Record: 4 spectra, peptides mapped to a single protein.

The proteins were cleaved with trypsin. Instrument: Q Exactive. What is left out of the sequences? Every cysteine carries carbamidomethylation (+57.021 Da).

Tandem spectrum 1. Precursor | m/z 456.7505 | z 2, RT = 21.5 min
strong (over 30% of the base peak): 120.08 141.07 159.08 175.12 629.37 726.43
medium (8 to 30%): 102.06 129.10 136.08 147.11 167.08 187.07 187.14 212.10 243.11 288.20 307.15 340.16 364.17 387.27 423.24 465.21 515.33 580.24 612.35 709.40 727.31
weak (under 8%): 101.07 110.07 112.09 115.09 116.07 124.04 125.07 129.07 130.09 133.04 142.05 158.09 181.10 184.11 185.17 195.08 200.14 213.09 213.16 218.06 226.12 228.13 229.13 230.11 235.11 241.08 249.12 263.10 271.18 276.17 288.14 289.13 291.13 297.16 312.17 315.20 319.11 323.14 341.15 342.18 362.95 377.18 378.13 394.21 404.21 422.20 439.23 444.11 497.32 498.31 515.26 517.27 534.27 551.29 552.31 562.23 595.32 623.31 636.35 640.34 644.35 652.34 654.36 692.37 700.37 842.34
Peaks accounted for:
101.07  imm(Q)
102.06  imm(E)
112.09  imm(R-NH3)
158.09  y1-NH3
159.08  a2
175.12  y1
184.11  int. PN-CO
185.17  int. VI-CO
187.07  b2
200.14  int. QV-CO
212.10  int. PN
213.16  int. VI
228.13  int. QV
243.11  int. NQ
271.18  y2-NH3
288.20  y2
323.14  int. EPN-H2O
340.16  int. PNQ
341.15  int. EPN
342.18  int. NQV
387.27  y3
439.23  int. PNQV
497.32  y4-H2O
498.31  y4-NH3
515.33  y4
552.31  int. PNQVI
612.35  y5-NH3
629.37  y5
709.40  y6-NH3
726.43  y6
Ranked matches:
* GEPNQVIR (confidence 99%)
Probably mixed in: ADFDTGCK, charge 2, m/z 457.19; its peaks: y1 147.11, y2 307.15, y3 364.17, y4 465.21, y5 580.24, y6 727.31, y7 842.34

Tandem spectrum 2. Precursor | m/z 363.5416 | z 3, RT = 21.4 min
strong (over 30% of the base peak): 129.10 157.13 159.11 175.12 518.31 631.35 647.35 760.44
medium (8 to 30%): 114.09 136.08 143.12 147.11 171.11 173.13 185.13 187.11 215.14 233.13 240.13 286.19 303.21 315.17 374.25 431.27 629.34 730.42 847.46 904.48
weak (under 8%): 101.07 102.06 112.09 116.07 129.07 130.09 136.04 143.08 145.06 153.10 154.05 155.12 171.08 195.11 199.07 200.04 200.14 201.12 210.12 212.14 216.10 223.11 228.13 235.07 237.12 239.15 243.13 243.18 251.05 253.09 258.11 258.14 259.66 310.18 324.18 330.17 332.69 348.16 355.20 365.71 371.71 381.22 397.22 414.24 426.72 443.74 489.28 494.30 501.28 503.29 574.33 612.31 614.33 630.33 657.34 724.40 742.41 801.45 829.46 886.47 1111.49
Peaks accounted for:
101.07  imm(Q)
102.06  imm(E)
112.09  imm(R-NH3)
143.12  int. LG-CO
145.06  int. GS
157.13  a2
171.11  int. LG
173.13  int. SL-CO
175.12  y1
185.13  b2
201.12  int. SL
215.14  int. LE-CO
216.10  int. SQ
240.13  int. LGS-H2O
243.13  int. LE
258.14  int. LGS
259.66  y4++
286.19  y2-NH3
303.21  y2
315.17  y5-H2O++
324.18  y5++
330.17  int. SLE
371.71  y6-H2O++
414.24  y3-NH3
431.27  y3
443.74  y8-H2O++
501.28  y4-NH3
518.31  y4
629.34  y5-H2O
647.35  y5
760.44  y6
829.46  y7-H2O
847.46  y7
886.47  y8-H2O
904.48  y8
Ranked matches:
* ALGSLESQKR (confidence 99%)
Probably mixed in: SVVAVGAEAKR, charge 3, m/z 362.88; its peaks: b2 187.11, y3 374.25, y4 503.29, y5 574.33, y6 631.35, y7 730.42

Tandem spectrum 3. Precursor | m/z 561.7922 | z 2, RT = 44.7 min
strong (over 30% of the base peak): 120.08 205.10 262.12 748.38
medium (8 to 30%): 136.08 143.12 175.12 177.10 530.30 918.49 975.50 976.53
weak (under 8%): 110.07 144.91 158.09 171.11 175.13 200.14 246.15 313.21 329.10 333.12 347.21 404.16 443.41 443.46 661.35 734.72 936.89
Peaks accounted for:
120.08  imm(F)
143.12  int. GI-CO
158.09  y1-NH3
171.11  int. GI
175.12  y1
177.10  a2
205.10  b2
246.15  y2
262.12  b3
404.16  int. SMNA
530.30  y5
661.35  y6
748.38  y7
918.49  y9
975.50  y10
Ranked matches:
* FGGISMNAVAR (confidence 99%)

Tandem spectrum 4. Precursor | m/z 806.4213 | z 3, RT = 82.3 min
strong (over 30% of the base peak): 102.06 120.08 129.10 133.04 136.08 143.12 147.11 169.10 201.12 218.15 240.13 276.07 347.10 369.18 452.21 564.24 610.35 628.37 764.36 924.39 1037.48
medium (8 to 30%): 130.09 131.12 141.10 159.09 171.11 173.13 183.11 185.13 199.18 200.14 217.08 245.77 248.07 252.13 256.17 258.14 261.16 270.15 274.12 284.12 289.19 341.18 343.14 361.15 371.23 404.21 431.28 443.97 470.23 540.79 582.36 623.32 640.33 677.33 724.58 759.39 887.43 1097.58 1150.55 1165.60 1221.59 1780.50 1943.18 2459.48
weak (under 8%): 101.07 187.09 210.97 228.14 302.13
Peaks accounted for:
102.06  a1
129.10  y1-H2O
130.09  y1-NH3
133.04  imm(C(cam))
141.10  int. PA-CO
143.12  int. GI-CO
147.11  y1
169.10  int. PA
171.11  int. GI
185.13  int. AL
200.14  y2-H2O
201.12  y2-NH3
218.15  y2
240.13  b2-H2O
248.07  int. CS
258.14  b2
274.12  int. LC
276.07  int. CD
284.12  int. AET-H2O
289.19  y3
302.13  int. AET
343.14  int. LCS-H2O
347.10  int. CDA
361.15  int. LCS
369.18  int. PAAE
371.23  b3
404.21  y4
470.23  int. PAAET
564.24  y5
610.35  b6-H2O
628.37  b6
677.33  y6
764.36  y7
924.39  y8
1037.48  y9
1097.58  b11
1150.55  y10
1221.59  y11
Ranked matches:
* EKLSGIPAAETVALLCSICDAAK (confidence 99%)

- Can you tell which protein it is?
  Zn-dependent protease (HMPREF9195_00437, A0AA87NUG7, Treponema medium).

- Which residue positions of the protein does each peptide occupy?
  EKLSGIPAAETVALLCSICDAAK (114-136), FGGISMNAVAR (171-181), ALGSLESQKR (328-337), GEPNQVIR (454-461).

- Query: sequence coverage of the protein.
  The covered part amounts to 52 of 481 residues (11%).